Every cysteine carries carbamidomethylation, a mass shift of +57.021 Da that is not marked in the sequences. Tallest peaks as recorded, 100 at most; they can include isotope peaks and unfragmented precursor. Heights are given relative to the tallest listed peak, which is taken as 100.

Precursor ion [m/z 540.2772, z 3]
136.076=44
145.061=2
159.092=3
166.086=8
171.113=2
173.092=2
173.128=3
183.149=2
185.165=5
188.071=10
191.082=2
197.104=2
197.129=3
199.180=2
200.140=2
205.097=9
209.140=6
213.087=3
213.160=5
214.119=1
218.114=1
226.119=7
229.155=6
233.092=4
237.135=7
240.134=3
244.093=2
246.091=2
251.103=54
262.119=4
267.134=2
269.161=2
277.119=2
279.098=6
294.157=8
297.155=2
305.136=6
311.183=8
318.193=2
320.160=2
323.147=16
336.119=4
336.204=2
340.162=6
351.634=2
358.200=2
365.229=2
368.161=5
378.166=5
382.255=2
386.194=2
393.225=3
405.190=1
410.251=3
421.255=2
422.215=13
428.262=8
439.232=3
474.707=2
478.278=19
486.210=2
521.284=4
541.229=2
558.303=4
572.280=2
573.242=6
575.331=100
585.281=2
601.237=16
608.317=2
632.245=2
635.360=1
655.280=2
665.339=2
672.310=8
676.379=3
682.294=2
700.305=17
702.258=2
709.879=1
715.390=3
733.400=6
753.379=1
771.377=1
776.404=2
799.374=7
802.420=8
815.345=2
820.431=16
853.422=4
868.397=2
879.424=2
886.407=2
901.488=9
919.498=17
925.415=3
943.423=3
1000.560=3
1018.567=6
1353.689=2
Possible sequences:
- DYGQHVVSGTPGRVF, probability 0.90
Monoisotopic mass: 1617.7900 Da
Marked peaks: 166.086 -> y(1); 421.255 -> y(3); 478.278 -> y(4); 575.331 -> y(5); 676.379 -> y(6); 733.400 -> y(7); 820.431 -> y(8); 919.498 -> y(9); 1018.567 -> y(10); 279.098 -> b(2); 336.119 -> b(3); 601.237 -> b(5); 700.305 -> b(6); 799.374 -> b(7); 886.407 -> b(8); 943.423 -> b(9); 558.303 -> y(5)-17; 715.390 -> y(7)-18; 358.200 -> y(7)-18^2; 802.420 -> y(8)-18; 901.488 -> y(9)-18; 1000.560 -> y(10)-18; 682.294 -> b(6)-18; 868.397 -> b(8)-18; 925.415 -> b(9)-18; 251.103 -> a(2); 573.242 -> a(5); 672.310 -> a(6); 771.377 -> a(7); 145.061 -> int. SG; 209.140 -> int. HV-28; 237.135 -> int. HV; 311.183 -> int. PGR; 323.147 -> int. GQH; 336.204 -> int. HVV; 410.251 -> int. PGRV; 422.215 -> int. GQHV; 486.210 -> int. YGQH; 136.076 -> imm. Y

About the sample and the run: Sample organism: Caenorhabditis elegans. Experimental condition: strain: syp-4::ha(ie29); gfp::cosa-1(meIs8); genotype: HA-tagged SYP-4, GFP-tagged COSA-1; material: meiotic nuclei from germline; time: young adult (48 hours after L1); medium: peptone-enriched nematode growth medium with E. coli OP50; treatment: bait: anti-HA antibody (SYP-4::HA); extract: anti-HA immunoprecipitation, in-gel digestion. Digestion protease: chymotrypsin.